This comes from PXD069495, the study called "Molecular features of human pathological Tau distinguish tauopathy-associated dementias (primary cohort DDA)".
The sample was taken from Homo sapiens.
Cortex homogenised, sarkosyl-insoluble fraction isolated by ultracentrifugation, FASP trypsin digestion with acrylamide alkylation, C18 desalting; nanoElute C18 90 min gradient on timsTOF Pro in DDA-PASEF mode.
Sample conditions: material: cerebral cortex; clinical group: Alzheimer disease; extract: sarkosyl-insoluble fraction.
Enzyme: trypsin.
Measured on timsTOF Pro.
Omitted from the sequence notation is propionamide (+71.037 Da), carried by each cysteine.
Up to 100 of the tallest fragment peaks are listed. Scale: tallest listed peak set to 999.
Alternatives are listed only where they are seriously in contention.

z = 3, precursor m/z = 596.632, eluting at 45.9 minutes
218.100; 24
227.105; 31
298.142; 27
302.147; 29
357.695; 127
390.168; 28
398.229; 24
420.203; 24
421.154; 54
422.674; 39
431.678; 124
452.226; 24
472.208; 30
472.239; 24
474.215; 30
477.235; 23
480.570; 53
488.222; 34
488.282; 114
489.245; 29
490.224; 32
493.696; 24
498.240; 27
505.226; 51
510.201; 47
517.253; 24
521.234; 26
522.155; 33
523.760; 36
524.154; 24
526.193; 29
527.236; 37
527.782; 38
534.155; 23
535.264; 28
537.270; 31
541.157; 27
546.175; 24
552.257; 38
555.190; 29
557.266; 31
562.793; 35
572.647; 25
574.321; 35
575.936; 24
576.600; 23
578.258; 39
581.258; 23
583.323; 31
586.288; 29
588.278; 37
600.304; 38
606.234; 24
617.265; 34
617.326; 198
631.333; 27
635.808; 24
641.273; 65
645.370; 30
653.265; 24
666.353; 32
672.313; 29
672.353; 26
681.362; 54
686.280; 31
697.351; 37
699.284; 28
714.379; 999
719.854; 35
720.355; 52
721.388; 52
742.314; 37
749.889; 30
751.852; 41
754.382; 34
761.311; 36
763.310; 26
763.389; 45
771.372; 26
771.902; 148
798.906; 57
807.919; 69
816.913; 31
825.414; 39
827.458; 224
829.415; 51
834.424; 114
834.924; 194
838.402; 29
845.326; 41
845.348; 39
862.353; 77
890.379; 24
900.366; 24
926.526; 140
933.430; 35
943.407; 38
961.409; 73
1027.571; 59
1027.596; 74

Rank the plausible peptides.
CAYTNHTVLPEALER
Estimated probability: 99%
Lower-ranked matches: none found

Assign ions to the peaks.
714.379 (y6), 827.458 (y7), 617.326 (y5), 771.902 (y13^2), 926.526 (y8), 357.695 (y6^2), 431.678 (b7^2), 488.282 (y4), 862.353 (b7), 961.409 (b8), 1027.571 (y9), 798.906 (y14-17^2), 681.362 (y12-18^2), 510.201 (b4), 763.389 (y13-17^2), 845.326 (b7-17), 422.674 (b7-18^2), 600.304 (y5-17), 943.407 (b8-18), 697.351 (y6-17), 761.311 (b6), 933.430 (a8), 227.105 (PE internal), 472.208 (b8-18^2), 586.288 (b10^2), 631.333 (y11-17^2), 298.142 (PEA internal), 606.234 (b5-18), 452.226 (NHTV internal)

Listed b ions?
b4, b6, b7, b8 and b10.

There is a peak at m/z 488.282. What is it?
The ion y4 gives the peak at m/z 488.282; it corresponds to the last 4 residues (ALER), charge 1+.

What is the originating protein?
Glycogen phosphorylase, brain form (PYGB, P11216), residues 373 to 387; it is shared, with other genes numbering 2.